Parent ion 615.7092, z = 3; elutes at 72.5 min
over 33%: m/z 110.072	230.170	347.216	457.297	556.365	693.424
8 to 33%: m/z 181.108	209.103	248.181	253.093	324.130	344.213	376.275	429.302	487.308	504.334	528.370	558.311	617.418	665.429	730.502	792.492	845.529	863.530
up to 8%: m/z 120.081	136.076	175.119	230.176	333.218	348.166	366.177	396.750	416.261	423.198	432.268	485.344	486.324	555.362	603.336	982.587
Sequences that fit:
1. (+229.16)-NLVHVAHDLIQK(+229.16) (confidence 99%)
PTMs: a TMT 6/10/11-plex tag on the N-terminus and a TMT 6/10/11-plex tag on K12
Observed mass: 1844.106 Da
Order taken from the database: none
Annotation: 110.072: imm H; 181.108: internal AH-CO; 209.103: internal AH; 230.170: whole tag; 253.093: internal HD; 324.130: internal AHD; 344.213: b1; 347.216: b4^2; 366.177: internal HDL; 376.275: y1; 396.750: b5^2; 423.198: internal VAHD; 429.302: a2; 432.268: b6^2; 457.297: b2; 486.324: y2-H2O; 487.308: y2-NH3; 504.334: y2; 528.370: a3; 556.365: b3; 558.311: b8^2; 617.418: y3; 665.429: a4; 693.424: b4; 730.502: y4; 792.492: b5; 845.529: y5; 863.530: b6; 982.587: y6

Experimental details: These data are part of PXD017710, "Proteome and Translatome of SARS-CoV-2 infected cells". The sample was sourced from Homo sapiens. Sample conditions: run type: fraction series; material: cells; fraction: 6. Cleaved with trypsin. Mass spectrometer Q Exactive HF, fragmentation HCD.